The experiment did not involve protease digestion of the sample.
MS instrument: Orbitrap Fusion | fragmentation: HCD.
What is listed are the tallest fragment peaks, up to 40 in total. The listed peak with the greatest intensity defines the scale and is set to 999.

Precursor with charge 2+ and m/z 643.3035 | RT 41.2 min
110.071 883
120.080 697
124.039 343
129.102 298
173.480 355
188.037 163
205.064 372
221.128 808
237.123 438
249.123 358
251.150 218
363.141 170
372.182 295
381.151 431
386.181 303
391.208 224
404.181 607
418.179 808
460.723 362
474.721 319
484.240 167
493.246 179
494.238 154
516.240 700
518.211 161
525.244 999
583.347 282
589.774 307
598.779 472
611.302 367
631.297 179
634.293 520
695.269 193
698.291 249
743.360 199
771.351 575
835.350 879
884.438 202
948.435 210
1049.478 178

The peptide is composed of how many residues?
Residue count: 11.

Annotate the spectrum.
mz,ion
237.123,y2
205.064,b2
698.291,b6
835.350,b7
418.179,b7^2
948.435,b8
474.721,b8^2
1049.478,b9
525.244,b9^2
598.779,b10^2
391.208,b4-64
771.351,b7-64
884.438,b8-64
516.240,b9-18^2
589.774,b10-18^2
611.302,precursor-64^2
634.293,precursor-18^2
221.128,TF-28 internal
249.123,TF internal
251.150,LH internal
381.151,HQD internal
494.238,LHQD internal
518.211,HQDH internal
110.071,imm(H)
120.080,imm(F)

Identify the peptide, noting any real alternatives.
GM(+15.99)LHQDHITFA 99%

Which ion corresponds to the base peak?
m/z 525.244 = b9^2; the first 9 residues (GMLHQDHIT), charge 2+.

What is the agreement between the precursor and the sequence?
Calculated m/z 643.3033 implies an error of +0.3 ppm.